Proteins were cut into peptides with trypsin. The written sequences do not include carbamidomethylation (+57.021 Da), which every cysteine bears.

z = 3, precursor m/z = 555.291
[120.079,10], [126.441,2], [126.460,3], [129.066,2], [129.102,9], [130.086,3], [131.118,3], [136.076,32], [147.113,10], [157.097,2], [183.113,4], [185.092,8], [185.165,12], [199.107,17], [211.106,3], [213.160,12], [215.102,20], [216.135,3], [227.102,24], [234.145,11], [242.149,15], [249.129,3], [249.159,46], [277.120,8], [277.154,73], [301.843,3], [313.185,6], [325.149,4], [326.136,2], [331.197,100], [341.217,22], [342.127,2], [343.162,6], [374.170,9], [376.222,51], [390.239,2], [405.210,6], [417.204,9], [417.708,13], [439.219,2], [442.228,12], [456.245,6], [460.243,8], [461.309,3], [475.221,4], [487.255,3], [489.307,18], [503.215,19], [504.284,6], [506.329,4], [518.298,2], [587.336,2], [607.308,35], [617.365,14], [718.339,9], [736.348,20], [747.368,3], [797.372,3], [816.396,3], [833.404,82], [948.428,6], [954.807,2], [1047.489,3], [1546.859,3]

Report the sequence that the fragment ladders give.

Precursor: m/z 555.291; charge: 3+; neutral mass: 1662.851 Da.

y series, read from the C-terminus, beginning at water plus a proton (19.018):
y1 147.113: +128.095 = K
y2 234.145: +87.032 = S
y3 331.197: +97.052 = P
y4 460.243: +129.046 = E
y5 607.308: +147.065 = F
y6 736.348: +129.040 = E
y7 833.404: +97.056 = P
y8 948.428: +115.024 = D
y9 1047.489: +99.061 = V
Delta (MH+ - last y): 616.37 = an unread stretch

Take a proton (1.007) as the start and read the b series from the N-terminus:
b2 277.154: +276.147 = tentatively L/I + Y, order unknown
b3 376.222: +99.068 = V
b4 489.307: +113.085 = L/I
b5 617.365: +128.058 = Q

Putting the steps together: <gap 276.147>VLQVDPEFEPSK. This is not a full sequence. Mass does not tell L from I, so L stands for either.

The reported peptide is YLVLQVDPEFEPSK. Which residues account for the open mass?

276.147 = YL (calculated 276.147)
Its calculated mass is 1662.850 Da, and the precursor gives 1662.851.

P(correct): 99%
Explained peaks:
147.113	y1 +K
234.145	y2 +S
331.197	y3 +P
460.243	y4 +E
607.308	y5 +F
736.348	y6 +E
833.404	y7 +P
417.204	y7²⁺
948.428	y8 +D
1047.489	y9 +V
277.154	b2 +YL
376.222	b3 +V
489.307	b4 +L
617.365	b5 +Q
129.102	y1-H2O
130.086	y1-NH3
216.135	y2-H2O
313.185	y3-H2O
157.097	y3-H2O²⁺
442.228	y4-H2O
718.339	y6-H2O
249.159	a2
461.309	a4
185.092	int(PS)
185.165	int(LV-CO)
199.107	int(PE-CO)
213.160	int(LV)
215.102	int(VD)
227.102	int(PE)
242.149	int(LQ)
277.120	int(EF)
341.217	int(VLQ)
342.127	int(DPE)
343.162	int(QVD)
374.170	int(PEF)
456.245	int(LQVD)
503.215	int(PEFE)
120.079	immonium F
136.076	immonium Y